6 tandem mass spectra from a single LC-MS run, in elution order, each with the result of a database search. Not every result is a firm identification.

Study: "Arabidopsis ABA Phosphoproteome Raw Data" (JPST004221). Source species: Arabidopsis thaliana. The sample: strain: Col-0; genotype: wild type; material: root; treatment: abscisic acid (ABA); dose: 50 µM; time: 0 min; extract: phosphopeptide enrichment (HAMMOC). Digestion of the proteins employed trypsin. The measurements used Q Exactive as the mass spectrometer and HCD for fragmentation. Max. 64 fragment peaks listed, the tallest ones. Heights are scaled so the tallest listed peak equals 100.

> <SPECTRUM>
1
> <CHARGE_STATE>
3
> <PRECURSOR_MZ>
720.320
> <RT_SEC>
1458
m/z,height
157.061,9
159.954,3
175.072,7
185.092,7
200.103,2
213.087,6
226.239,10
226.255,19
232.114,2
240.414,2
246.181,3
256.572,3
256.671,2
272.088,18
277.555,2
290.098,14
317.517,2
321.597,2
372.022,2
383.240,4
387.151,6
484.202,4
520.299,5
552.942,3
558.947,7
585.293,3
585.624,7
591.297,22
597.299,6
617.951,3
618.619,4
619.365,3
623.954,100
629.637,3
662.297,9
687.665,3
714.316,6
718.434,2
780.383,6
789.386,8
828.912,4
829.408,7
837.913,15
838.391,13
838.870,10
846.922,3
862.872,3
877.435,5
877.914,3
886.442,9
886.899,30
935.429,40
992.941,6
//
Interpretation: no confident match

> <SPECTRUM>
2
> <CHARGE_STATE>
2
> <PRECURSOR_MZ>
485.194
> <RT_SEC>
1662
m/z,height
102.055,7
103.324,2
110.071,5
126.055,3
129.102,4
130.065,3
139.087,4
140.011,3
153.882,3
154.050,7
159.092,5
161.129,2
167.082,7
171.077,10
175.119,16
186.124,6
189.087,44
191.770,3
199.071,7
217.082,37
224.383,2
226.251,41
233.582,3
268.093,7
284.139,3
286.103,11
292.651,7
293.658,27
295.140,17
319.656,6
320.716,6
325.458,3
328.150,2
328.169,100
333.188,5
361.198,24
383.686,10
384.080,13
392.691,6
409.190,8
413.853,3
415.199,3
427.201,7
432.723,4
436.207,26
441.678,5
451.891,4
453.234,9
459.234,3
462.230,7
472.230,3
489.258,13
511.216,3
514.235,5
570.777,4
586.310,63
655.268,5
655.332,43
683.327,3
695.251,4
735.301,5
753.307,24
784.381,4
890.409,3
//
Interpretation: SES[Phospho]PQWR
Posterior probability: 95%
Explained intensity: 66%; Source protein: L10-interacting MYB domain-containing protein (LIMYB, Q9FFJ8)
Assigned peaks: 328.169 -> y5-H3PO4^2, 586.310 -> y4, 189.087 -> a2, 655.332 -> y5-H3PO4, 217.082 -> b2, 293.658 -> y4^2, 436.207 -> precursor-H3PO4^2, 753.307 -> y5, 361.198 -> y2, 175.119 -> y1, 489.258 -> y3, 384.080 -> b3, 286.103 -> b3-H3PO4, 199.071 -> b2-H2O, 102.055 -> imm E, 392.691 -> y6-H3PO4^2, 159.092 -> imm W, 441.678 -> y6^2, 735.301 -> y5-H2O, 472.230 -> y3-NH3, 511.216 -> b5-H3PO4

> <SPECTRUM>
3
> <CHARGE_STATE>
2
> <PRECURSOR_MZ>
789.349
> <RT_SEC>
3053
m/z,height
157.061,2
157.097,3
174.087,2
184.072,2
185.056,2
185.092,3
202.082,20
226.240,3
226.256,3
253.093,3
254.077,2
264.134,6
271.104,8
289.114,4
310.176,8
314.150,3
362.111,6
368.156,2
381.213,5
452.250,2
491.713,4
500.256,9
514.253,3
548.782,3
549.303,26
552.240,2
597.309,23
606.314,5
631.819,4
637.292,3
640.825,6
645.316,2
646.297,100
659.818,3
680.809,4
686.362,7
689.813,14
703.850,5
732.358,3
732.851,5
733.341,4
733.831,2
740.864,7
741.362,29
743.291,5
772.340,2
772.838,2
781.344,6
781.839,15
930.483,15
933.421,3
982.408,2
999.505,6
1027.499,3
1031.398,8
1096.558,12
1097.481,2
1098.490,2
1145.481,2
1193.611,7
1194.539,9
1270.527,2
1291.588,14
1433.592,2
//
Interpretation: unidentified

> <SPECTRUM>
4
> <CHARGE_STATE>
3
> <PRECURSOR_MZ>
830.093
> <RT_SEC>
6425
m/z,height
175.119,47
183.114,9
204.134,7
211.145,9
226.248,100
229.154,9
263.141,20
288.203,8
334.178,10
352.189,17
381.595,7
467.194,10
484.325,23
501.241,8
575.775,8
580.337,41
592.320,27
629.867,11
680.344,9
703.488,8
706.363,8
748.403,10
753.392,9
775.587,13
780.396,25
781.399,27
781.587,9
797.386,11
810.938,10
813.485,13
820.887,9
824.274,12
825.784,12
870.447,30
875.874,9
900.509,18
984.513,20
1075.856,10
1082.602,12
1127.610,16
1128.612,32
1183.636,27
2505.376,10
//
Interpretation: GLIQSDQELFSSPDASDTLPLVR
Posterior probability: 90%
Explained intensity: 18%
Assigned peaks: 175.119 -> y1, 1183.636 -> y11, 592.320 -> y11^2, 484.325 -> y4, 813.485 -> y7

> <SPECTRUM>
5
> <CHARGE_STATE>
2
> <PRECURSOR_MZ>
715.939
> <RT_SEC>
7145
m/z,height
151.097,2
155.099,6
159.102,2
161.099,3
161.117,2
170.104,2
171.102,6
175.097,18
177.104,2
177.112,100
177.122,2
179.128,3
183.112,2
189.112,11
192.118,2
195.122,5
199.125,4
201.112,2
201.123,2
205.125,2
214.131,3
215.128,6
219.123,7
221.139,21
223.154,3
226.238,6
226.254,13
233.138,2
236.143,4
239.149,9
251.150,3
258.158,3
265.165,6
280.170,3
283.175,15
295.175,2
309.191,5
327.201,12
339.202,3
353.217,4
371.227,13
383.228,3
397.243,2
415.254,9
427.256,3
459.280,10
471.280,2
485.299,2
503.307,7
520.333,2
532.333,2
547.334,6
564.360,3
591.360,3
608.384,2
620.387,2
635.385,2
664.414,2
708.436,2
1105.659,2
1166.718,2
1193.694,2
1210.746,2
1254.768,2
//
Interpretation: not identified

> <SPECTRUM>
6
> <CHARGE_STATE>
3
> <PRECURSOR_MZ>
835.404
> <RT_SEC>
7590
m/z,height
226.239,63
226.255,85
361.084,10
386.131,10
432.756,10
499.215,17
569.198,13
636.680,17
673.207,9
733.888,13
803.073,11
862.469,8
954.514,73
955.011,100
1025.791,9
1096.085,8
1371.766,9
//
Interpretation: no reliable match